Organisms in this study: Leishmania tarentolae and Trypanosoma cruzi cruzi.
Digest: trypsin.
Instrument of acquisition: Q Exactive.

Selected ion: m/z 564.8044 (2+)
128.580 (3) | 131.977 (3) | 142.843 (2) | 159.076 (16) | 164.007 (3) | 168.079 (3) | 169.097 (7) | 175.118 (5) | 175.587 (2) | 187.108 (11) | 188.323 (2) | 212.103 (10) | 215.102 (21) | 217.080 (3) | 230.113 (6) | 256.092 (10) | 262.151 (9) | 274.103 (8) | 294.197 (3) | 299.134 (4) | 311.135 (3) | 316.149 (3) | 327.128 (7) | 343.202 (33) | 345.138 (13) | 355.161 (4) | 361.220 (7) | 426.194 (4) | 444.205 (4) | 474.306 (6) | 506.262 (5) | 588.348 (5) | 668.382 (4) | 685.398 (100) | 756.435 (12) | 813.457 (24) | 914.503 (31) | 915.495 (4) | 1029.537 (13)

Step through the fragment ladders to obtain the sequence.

Precursor neutral mass is 1127.594 Da (m/z 564.8044, charge state 2+).

Stepping through the y ions from the C-terminus, beginning from water plus a proton (19.018):
y1 175.118: +156.100 = R
y2 262.151: +87.033 = S
y3 361.220: +99.069 = V
y4 474.306: +113.086 = L/I
y5 588.348: +114.042 = N
y6 685.398: +97.050 = P
y7 756.435: +71.037 = A
y8 813.457: +57.022 = G
y9 914.503: +101.046 = T
y10 1029.537: +115.034 = D
Mass difference, last y ion to MH+: 99.06 = V

b series, N-terminal end first, starting from the mass of a proton (1.007):
b2 215.102: +214.095 = possibly D + V
b3 316.149: +101.047 = T
b ion 444.205: +128.056 = possibly Q, or A + G

The matching sequence is VDTGAPNIVSR, which has a calculated mass of 1127.593 Da. Caveat: nothing in these steps tells L from I.

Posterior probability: 0.99
Explained peaks:
685.398 y6
343.202 y6 2+
914.503 y9
813.457 y8
215.102 b2
159.076 internal TG
345.138 internal DTGA
1029.537 y10
756.435 y7
187.108 a2
212.103 internal PN
256.092 internal DTG-H2O
262.151 y2
274.103 internal DTG
361.220 y3
169.097 internal AP
230.113 internal TGA
474.306 y4
506.262 y10-H2O 2+
175.118 y1
588.348 y5
444.205 b5
426.194 b5-H2O
355.161 b4-H2O
217.080 internal DT
316.149 b3